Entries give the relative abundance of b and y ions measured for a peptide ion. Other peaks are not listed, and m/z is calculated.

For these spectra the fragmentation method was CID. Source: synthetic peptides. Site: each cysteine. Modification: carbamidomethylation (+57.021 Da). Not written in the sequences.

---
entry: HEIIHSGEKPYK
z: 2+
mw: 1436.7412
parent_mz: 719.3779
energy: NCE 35
mzs: [1300.690, 1291.643, 1171.647, 1128.580, 1058.563, 1031.527, 945.479, 903.432, 808.420, 774.389, 721.388, 664.366, 650.848, 646.325, 630.336, 586.327, 564.793, 535.324, 529.785, 516.267, 493.277, 473.243, 452.220, 407.229, 380.193, 361.198, 359.188, 310.176, 267.109]
intensities: [1002, 553, 9320, 250, 7470, 8905, 9999, 7577, 6542, 521, 33, 572, 5610, 6454, 4240, 1376, 533, 5546, 264, 752, 5014, 380, 135, 6703, 3823, 35, 111, 942, 5497]
ion: ["y(11)", "b(11)", "y(10)", "b(10)", "y(9)", "b(9)", "y(8)", "b(8)", "y(7)", "b(7)", "y(6)", "y(5)", "y(11) 2+", "b(11) 2+", "b(5)", "y(10) 2+", "b(10) 2+", "y(4)", "y(9) 2+", "b(9) 2+", "b(4)", "y(8) 2+", "b(8) 2+", "y(3)", "b(3)", "y(6) 2+", "b(6) 2+", "y(2)", "b(2)"]

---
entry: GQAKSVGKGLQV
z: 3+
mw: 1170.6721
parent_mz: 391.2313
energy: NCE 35
mzs: [926.542, 813.458, 787.467, 756.436, 700.435, 628.341, 601.367, 571.320, 544.345, 527.804, 493.803, 472.251, 463.775, 458.285, 416.250, 407.233, 394.237, 378.722, 359.229, 350.721, 314.674, 301.187, 286.164, 272.676, 257.124, 246.145, 236.629, 193.113, 186.087, 118.086]
intensities: [5, 1, 5, 8, 6, 39, 302, 193, 21, 9999, 770, 153, 346, 53, 32, 4, 1, 66, 34, 38, 42, 77, 435, 512, 90, 67, 19, 2, 404, 356]
ion: ["b(10)", "b(9)", "y(8)", "b(8)", "y(7)", "b(7)", "y(6)", "b(6)", "y(5)", "b(11) 2+", "y(10) 2+", "b(5)", "b(10) 2+", "y(9) 2+", "y(4)", "b(9) 2+", "y(8) 2+", "b(8) 2+", "y(3)", "y(7) 2+", "b(7) 2+", "y(6) 2+", "b(6) 2+", "y(5) 2+", "b(3)", "y(2)", "b(5) 2+", "b(4) 2+", "b(2)", "y(1)"]

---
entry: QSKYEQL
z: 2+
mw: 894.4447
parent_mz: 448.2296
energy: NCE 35
mzs: [767.393, 764.357, 680.361, 636.299, 552.266, 507.256, 389.203, 384.200, 382.682, 344.193, 318.653, 260.160, 216.098, 132.102]
intensities: [409, 2069, 1246, 1449, 352, 148, 558, 130, 9999, 149, 344, 1481, 404, 1177]
ion: ["y(6)", "b(6)", "y(5)", "b(5)", "y(4)", "b(4)", "y(3)", "y(6) 2+", "b(6) 2+", "b(3)", "b(5) 2+", "y(2)", "b(2)", "y(1)"]

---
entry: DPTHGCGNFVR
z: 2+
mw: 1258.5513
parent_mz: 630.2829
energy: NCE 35
mzs: [1144.532, 1085.447, 1047.479, 986.378, 946.431, 839.310, 809.372, 752.351, 725.267, 668.246, 592.320, 572.769, 535.299, 524.243, 508.215, 493.693, 473.719, 451.194, 421.256, 405.190, 363.137, 314.135, 274.187, 213.087, 175.119]
intensities: [4, 191, 141, 165, 587, 60, 1913, 333, 89, 106, 303, 9999, 141, 1500, 173, 127, 2995, 336, 74, 52, 9, 60, 72, 33, 3]
ion: ["y(10)", "b(10)", "y(9)", "b(9)", "y(8)", "b(8)", "y(7)", "y(6)", "b(7)", "b(6)", "y(5)", "y(10) 2+", "y(4)", "y(9) 2+", "b(5)", "b(9) 2+", "y(8) 2+", "b(4)", "y(3)", "y(7) 2+", "b(7) 2+", "b(3)", "y(2)", "b(2)", "y(1)"]

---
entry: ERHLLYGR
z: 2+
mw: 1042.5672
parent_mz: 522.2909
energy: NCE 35
mzs: [914.532, 869.463, 812.441, 758.431, 649.378, 621.372, 536.294, 508.288, 457.770, 435.235, 423.210, 395.204, 379.719, 325.193, 311.190, 286.151, 232.140, 175.119]
intensities: [344, 1288, 546, 4191, 593, 1209, 331, 1820, 9999, 643, 266, 1020, 1061, 282, 345, 1289, 485, 671]
ion: ["y(7)", "b(7)", "b(6)", "y(6)", "b(5)", "y(5)", "b(4)", "y(4)", "y(7) 2+", "b(7) 2+", "b(3)", "y(3)", "y(6) 2+", "b(5) 2+", "y(5) 2+", "b(2)", "y(2)", "y(1)"]

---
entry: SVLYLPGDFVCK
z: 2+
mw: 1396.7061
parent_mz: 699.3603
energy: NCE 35
mzs: [1251.608, 1211.613, 1098.529, 1091.577, 992.509, 935.466, 845.440, 822.381, 730.413, 725.329, 673.392, 668.307, 606.310, 576.339, 553.280, 549.768, 468.236, 463.255, 411.694, 406.212, 363.168, 307.143, 300.192]
intensities: [181, 367, 1329, 198, 85, 2409, 78, 9999, 36, 204, 153, 94, 1544, 2641, 140, 148, 149, 1053, 85, 72, 2, 141, 586]
ion: ["b(11)", "y(10)", "y(9)", "b(10)", "b(9)", "y(8)", "b(8)", "y(7)", "b(7)", "y(6)", "b(6)", "y(5)", "y(10) 2+", "b(5)", "y(4)", "y(9) 2+", "y(8) 2+", "b(4)", "y(7) 2+", "y(3)", "y(6) 2+", "y(2)", "b(3)"]

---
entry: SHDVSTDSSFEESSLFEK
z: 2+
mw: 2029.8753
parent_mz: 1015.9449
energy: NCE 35
mzs: [1884.777, 1806.792, 1755.734, 1691.765, 1608.666, 1592.696, 1505.664, 1495.582, 1408.550, 1404.617, 1321.518, 1289.590, 1202.558, 1192.475, 1115.526, 1063.433, 968.457, 942.892, 916.364, 903.899, 878.371, 839.415, 829.332, 804.837, 796.852, 742.300, 710.372, 702.812, 661.263, 645.298, 627.273, 623.340, 601.782, 536.308, 526.226, 439.194, 423.224, 340.125]
intensities: [589, 5585, 1139, 3005, 1423, 9999, 3955, 566, 1203, 3952, 2472, 9804, 3083, 2707, 3039, 1594, 3481, 637, 1294, 162, 228, 3083, 1787, 203, 404, 5815, 3086, 66, 39, 43, 544, 1349, 46, 836, 1223, 4265, 1360, 2846]
ion: ["b(17)", "y(16)", "b(16)", "y(15)", "b(15)", "y(14)", "y(13)", "b(14)", "b(13)", "y(12)", "b(12)", "y(11)", "y(10)", "b(11)", "y(9)", "b(10)", "y(8)", "b(17) 2+", "b(9)", "y(16) 2+", "b(16) 2+", "y(7)", "b(8)", "b(15) 2+", "y(14) 2+", "b(7)", "y(6)", "y(12) 2+", "b(12) 2+", "y(11) 2+", "b(6)", "y(5)", "y(10) 2+", "y(4)", "b(5)", "b(4)", "y(3)", "b(3)"]

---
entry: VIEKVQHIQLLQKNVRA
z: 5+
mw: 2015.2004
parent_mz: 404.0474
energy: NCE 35
mzs: [1075.626, 1069.648, 947.567, 941.589, 836.499, 834.483, 828.505, 779.477, 773.962, 724.428, 715.430, 715.421, 697.424, 660.399, 651.401, 639.718, 602.023, 594.859, 591.870, 587.362, 569.366, 559.009, 538.317, 535.327, 519.987, 516.311, 483.288, 477.289, 474.287, 470.297, 459.267, 440.602, 434.603, 417.745, 414.756, 394.915, 359.213, 358.214, 357.221, 345.224, 342.202, 316.527, 314.535, 294.185, 278.833, 276.840, 246.156, 239.145, 230.137, 213.160, 196.459, 173.116]
intensities: [5, 11, 20, 18, 16, 32, 66, 24, 129, 95, 1083, 1083, 189, 865, 1166, 56, 5786, 1117, 2512, 928, 630, 9999, 938, 2741, 657, 3386, 1032, 367, 682, 386, 4006, 630, 448, 937, 1409, 4597, 2751, 767, 347, 2668, 483, 146, 173, 519, 60, 310, 430, 145, 631, 3708, 21, 149]
ion: ["b(9)", "y(9)", "b(8)", "y(8)", "b(14) 2+", "b(7)", "y(7)", "b(13) 2+", "y(13) 2+", "y(12) 2+", "b(12) 2+", "y(6)", "b(6)", "y(11) 2+", "b(11) 2+", "y(16) 3+", "y(15) 3+", "b(10) 2+", "y(10) 2+", "y(5)", "b(5)", "y(14) 3+", "b(9) 2+", "y(9) 2+", "b(13) 3+", "y(13) 3+", "y(12) 3+", "b(12) 3+", "b(8) 2+", "b(4)", "y(4)", "y(11) 3+", "b(11) 3+", "b(7) 2+", "y(7) 2+", "y(10) 3+", "b(9) 3+", "y(6) 2+", "y(9) 3+", "y(3)", "b(3)", "b(8) 3+", "y(8) 3+", "y(5) 2+", "b(7) 3+", "y(7) 3+", "y(2)", "y(6) 3+", "y(4) 2+", "b(2)", "y(5) 3+", "y(3) 2+"]

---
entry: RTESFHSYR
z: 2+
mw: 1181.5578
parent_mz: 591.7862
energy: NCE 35
mzs: [1026.464, 1008.453, 925.416, 845.390, 796.374, 758.358, 709.342, 621.299, 562.273, 513.736, 474.231, 425.214, 423.199, 387.199, 355.174, 338.182, 311.153, 258.156, 175.119]
intensities: [5776, 5400, 879, 1916, 4480, 2046, 779, 1522, 9999, 2510, 1056, 1053, 3066, 2326, 272, 498, 83, 345, 1637]
ion: ["y(8)", "b(8)", "y(7)", "b(7)", "y(6)", "b(6)", "y(5)", "b(5)", "y(4)", "y(8) 2+", "b(4)", "y(3)", "b(7) 2+", "b(3)", "y(5) 2+", "y(2)", "b(5) 2+", "b(2)", "y(1)"]